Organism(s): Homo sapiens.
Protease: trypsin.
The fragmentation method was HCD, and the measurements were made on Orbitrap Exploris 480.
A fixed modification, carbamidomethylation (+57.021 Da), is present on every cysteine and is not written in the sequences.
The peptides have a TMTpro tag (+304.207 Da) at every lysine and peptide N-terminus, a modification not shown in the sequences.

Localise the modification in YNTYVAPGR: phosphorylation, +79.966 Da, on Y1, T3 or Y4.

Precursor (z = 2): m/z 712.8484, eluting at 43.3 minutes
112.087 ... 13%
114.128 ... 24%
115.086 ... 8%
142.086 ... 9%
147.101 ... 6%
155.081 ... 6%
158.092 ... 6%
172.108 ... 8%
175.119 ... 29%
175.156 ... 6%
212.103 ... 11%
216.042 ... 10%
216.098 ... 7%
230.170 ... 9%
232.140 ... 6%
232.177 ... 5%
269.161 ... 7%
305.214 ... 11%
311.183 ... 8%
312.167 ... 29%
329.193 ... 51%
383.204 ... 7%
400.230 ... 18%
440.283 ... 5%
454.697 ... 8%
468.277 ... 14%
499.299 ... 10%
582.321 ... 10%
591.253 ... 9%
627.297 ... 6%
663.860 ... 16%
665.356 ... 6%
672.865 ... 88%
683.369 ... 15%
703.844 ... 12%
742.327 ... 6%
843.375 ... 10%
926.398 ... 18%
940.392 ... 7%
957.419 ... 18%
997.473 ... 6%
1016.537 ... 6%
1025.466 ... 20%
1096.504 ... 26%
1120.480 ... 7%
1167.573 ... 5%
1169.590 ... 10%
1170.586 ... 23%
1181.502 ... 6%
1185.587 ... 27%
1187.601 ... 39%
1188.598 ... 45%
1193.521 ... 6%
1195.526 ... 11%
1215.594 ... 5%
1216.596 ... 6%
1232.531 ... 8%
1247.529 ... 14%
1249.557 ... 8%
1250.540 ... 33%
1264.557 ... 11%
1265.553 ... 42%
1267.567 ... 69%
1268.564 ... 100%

Supporting ion data: b3 at 683.369 and y6 at 742.327. Fit: Y4, not T3. The ion evidence from b1 at 468.277, b3 at 683.369 and y8 at 957.419 matches a modified Y4 and not a modification on Y1. Y4 is the site: YNTY(ph)VAPGR.

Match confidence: 99%
Fragment matches: 175.119 -> y1; 232.140 -> y2; 329.193 -> y3; 400.230 -> y4; 499.299 -> y5; 742.327 -> y6; 843.375 -> y7; 957.419 -> y8; 468.277 -> b1; 582.321 -> b2; 683.369 -> b3; 926.398 -> b4; 1025.466 -> b5; 1096.504 -> b6; 158.092 -> y1-NH3; 311.183 -> y3-H2O; 312.167 -> y3-NH3; 383.204 -> y4-NH3; 940.392 -> y8-NH3; 665.356 -> b3-H2O; 440.283 -> a1; 997.473 -> a5; 663.860 -> parent-H3PO4^2; 703.844 -> parent-H2O^2; 112.087 -> immonium R-NH3; 216.042 -> immonium Y(ph); 305.214 -> intact tag